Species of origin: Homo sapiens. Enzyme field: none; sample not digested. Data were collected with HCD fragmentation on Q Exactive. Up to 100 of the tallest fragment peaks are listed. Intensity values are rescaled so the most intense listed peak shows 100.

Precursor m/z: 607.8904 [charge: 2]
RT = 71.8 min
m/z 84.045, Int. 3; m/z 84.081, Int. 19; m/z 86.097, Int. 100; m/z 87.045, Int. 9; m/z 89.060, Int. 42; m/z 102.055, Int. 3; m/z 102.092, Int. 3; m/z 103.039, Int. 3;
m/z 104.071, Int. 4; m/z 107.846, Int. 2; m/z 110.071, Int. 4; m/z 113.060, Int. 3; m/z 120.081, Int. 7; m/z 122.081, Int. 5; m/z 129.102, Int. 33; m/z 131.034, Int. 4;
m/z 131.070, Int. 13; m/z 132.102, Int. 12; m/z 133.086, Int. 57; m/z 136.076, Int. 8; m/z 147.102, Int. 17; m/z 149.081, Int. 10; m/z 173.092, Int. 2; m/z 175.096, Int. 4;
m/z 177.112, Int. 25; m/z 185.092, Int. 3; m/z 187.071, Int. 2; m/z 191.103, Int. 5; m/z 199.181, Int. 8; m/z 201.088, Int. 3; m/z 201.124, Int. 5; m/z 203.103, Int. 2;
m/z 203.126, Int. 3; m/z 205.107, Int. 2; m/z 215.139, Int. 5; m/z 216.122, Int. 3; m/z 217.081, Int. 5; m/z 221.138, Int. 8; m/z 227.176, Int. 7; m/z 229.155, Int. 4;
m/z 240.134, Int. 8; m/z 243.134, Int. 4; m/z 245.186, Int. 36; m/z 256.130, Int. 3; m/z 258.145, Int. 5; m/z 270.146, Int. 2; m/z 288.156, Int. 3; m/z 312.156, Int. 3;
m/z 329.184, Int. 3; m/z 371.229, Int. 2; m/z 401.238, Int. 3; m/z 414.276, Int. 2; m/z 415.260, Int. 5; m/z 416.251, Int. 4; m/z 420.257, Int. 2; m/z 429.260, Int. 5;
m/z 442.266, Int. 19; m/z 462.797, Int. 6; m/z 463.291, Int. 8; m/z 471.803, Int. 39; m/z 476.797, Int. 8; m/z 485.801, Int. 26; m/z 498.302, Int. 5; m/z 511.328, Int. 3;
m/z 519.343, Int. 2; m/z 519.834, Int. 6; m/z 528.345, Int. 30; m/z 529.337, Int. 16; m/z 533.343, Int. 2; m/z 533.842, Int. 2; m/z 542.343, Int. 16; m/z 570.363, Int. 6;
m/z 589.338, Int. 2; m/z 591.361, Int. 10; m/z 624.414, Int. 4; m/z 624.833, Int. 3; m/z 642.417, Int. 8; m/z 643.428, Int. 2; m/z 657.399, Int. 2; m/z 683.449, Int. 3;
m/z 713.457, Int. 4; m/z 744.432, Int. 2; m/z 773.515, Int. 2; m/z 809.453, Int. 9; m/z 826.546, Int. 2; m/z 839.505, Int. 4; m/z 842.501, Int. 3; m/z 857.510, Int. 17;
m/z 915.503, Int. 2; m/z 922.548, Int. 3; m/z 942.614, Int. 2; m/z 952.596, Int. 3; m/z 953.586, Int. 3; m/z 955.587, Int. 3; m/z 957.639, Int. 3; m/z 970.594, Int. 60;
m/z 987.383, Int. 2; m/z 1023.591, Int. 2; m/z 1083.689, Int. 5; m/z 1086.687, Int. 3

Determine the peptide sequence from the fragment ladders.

The precursor m/z of 607.8904 at charge 2+ translates to a neutral mass of 1213.766 Da.

y series, C-terminal end first, starting from the mass of water plus a proton (19.018):
y1 132.102: +113.084 = L/I
y2 245.186: +113.084 = L/I
y? 773.515: +528.329 = a gap, left open
y? 957.639: +184.124 = maybe A + L/I; order not shown
y? 1086.687: +129.048 = E
Whole peptide (MH+) minus the last y ion: 128.09 = K

b series, N-terminal residue first, counted from a proton (1.007):
b2 258.145: +257.138 = maybe E + K, or R + T; order not shown
b3 329.184: +71.039 = A
b4 442.266: +113.082 = L/I
b5 570.363: +128.097 = K
b6 657.399: +87.036 = S
b7 744.432: +87.033 = S
b8 857.510: +113.078 = L/I
b9 970.594: +113.084 = L/I
b10 1083.689: +113.095 = L/I
Remainder from the last b ion to MH+ minus water: 113.07 = L/I

The peptide comes out as KEAIKSSLIIL, calculated mass 1213.765 Da. Telling L from I takes more than these masses.

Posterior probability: 99%
Peaks accounted for: 132.102 -> y1; 245.186 -> y2; 773.515 -> y7; 957.639 -> y9; 1086.687 -> y10; 258.145 -> b2; 329.184 -> b3; 442.266 -> b4; 570.363 -> b5; 657.399 -> b6; 744.432 -> b7; 857.510 -> b8; 429.260 -> b8++; 970.594 -> b9; 485.801 -> b9++; 1083.689 -> b10; 542.343 -> b10++; 227.176 -> y2-H2O; 240.134 -> b2-H2O; 312.156 -> b3-NH3; 839.505 -> b8-H2O; 420.257 -> b8-H2O++; 952.596 -> b9-H2O; 476.797 -> b9-H2O++; 533.343 -> b10-H2O++; 414.276 -> a4; 270.146 -> SSL-H2O internal; 288.156 -> SSL internal; 401.238 -> SSLI internal; 416.251 -> IKSS internal; 84.045 -> immonium E-H2O; 84.081 -> immonium K-NH3; 86.097 -> immonium L/I; 102.055 -> immonium E; 533.842 -> b10-H2O++ iso1